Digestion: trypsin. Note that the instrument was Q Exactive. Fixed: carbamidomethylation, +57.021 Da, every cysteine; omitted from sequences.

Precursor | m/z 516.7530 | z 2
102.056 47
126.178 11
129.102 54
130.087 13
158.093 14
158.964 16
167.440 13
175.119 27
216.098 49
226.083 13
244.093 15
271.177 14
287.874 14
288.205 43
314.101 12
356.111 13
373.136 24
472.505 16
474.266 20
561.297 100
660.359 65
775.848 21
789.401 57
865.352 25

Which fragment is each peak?
- y1, 175.119
- y2, 288.205
- y4, 474.266
- y5, 561.297
- y6, 660.359
- y7, 789.401
- b2, 244.093
- b3, 373.136
- y1-NH3, 158.093
- y2-NH3, 271.177
- b2-H2O, 226.083
- b3-NH3, 356.111
- a2, 216.098
- E immonium, 102.056

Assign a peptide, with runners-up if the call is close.
NEEVSGELR, probability 99%

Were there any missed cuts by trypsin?
Zero missed sites.

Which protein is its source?
Tex protein (TPE_1888, S5ZP07, Treponema pedis), residues 587 to 595.

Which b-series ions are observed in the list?
b2 and b3.